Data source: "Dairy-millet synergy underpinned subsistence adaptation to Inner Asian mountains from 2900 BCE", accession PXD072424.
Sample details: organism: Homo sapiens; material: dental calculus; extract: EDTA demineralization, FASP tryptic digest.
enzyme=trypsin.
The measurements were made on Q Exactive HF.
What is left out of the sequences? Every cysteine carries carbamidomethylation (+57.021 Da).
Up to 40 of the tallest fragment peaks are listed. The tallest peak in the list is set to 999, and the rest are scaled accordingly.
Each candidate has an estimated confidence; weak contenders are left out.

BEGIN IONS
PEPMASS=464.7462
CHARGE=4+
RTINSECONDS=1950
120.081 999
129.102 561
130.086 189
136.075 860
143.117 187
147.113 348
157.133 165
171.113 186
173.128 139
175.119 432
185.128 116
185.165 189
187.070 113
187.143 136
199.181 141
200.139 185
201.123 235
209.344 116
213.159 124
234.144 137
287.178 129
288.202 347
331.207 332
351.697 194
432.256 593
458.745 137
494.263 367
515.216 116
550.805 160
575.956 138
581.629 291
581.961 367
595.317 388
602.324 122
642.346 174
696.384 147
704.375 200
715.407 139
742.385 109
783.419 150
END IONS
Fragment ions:
ion	m/z
y1	175.119
y4(2+)	287.178
y5(2+)	351.697
y7(2+)	458.745
y8(2+)	494.263
y9(2+)	550.805
y14(3+)	581.629
a2	201.123
y14(3+) 13C	581.961
Top candidate: LN[Deamidated]RQNQ[Deamidated]IAVDEIRER - 20% or LN[Deamidated]RQ[Deamidated]NQIAVDEIRER - 20% or LN[Deamidated]RQN[Deamidated]QIAVDEIRER - 20% or LNRQ[Deamidated]NQ[Deamidated]IAVDEIRER - 15%
Too few site-determining ions to place the modification firmly.
Observed mass: 1854.956 Da